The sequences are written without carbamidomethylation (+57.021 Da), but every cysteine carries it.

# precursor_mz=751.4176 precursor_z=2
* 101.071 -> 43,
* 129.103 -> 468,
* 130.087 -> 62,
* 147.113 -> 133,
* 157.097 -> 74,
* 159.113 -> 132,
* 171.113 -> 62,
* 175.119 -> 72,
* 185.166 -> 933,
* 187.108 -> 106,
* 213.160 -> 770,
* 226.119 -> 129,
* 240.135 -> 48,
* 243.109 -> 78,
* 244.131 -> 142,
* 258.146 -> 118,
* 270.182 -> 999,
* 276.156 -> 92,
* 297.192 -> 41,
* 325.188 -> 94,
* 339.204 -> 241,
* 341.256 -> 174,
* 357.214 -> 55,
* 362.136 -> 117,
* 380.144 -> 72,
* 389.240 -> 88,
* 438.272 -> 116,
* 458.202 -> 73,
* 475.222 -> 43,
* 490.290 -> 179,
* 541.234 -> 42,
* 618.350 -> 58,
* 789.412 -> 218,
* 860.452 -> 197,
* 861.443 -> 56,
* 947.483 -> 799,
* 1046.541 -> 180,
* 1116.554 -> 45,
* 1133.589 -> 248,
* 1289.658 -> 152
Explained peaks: 147.113 y1 +K; 276.156 y2 +E; 389.240 y3 +I; 490.290 y4 +T; 618.350 y5 +Q; 789.412 y7 +GN; 860.452 y8 +A; 947.483 y9 +S; 1133.589 y11 +SV; 213.160 b2 +VL; 270.182 b3 +G; 129.103 y1-H2O; 130.087 y1-NH3; 258.146 y2-H2O; 1116.554 y11-NH3; 438.272 b5-H2O; 185.166 a2; 157.097 int(GV); 159.113 int(VS-CO); 171.113 int(LG); 187.108 int(VS); 226.119 int(GVS-H2O); 243.109 int(NQ); 244.131 int(GVS); 357.214 int(LGVS); 101.071 imm Q
Assignment: VLGVSVSAGNQTIEK
ID confidence: confident, 99%
PTMs: none; Cleavages seen: 11 of 14; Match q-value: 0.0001; Observed mass: 1500.821 Da

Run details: Sample conditions: organism: Treponema sp. T19; material: cell pellet. Digested with trypsin. Analysis was carried out on Q Exactive.